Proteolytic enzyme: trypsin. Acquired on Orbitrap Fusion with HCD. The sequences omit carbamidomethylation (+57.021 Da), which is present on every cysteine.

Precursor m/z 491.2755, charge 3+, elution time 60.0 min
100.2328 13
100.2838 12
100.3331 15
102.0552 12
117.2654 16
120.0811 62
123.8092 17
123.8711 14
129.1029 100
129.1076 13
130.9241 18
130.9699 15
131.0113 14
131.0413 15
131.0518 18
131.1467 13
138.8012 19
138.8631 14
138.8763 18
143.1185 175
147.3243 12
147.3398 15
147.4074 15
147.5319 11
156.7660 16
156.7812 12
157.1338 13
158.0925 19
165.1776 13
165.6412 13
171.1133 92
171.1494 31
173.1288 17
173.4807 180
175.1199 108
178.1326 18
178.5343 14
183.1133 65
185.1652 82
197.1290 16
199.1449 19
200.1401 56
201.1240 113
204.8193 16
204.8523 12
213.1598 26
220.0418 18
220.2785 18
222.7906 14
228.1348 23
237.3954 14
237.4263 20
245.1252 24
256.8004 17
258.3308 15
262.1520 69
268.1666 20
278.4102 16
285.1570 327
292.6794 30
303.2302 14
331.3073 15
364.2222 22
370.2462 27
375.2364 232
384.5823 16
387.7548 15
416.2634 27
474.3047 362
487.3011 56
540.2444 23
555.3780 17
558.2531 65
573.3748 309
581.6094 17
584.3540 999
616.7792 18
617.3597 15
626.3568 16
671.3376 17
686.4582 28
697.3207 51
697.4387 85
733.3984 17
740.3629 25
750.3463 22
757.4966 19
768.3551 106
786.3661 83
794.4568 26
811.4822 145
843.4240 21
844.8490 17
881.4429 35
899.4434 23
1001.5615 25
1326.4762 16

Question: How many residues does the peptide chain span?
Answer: Residue count: 14.

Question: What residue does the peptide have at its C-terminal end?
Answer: It is arginine (R).

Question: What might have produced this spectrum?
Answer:
1) EVGGKDEAIVVISR | high

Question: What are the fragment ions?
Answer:
mz,ion
102.0552,a1+
158.0925,y1-NH3+
175.1199,y1+
201.1240,a2+
245.1252,y2-NH3+
262.1520,y2+
370.2462,y7-H2O++
375.2364,y3+
474.3047,y4+
573.3748,y5+
686.4582,y6+
697.3207,b7-H2O+
757.4966,y7+
768.3551,b8-H2O+
786.3661,b8+
881.4429,b9-H2O+
899.4434,b9+
1001.5615,y9+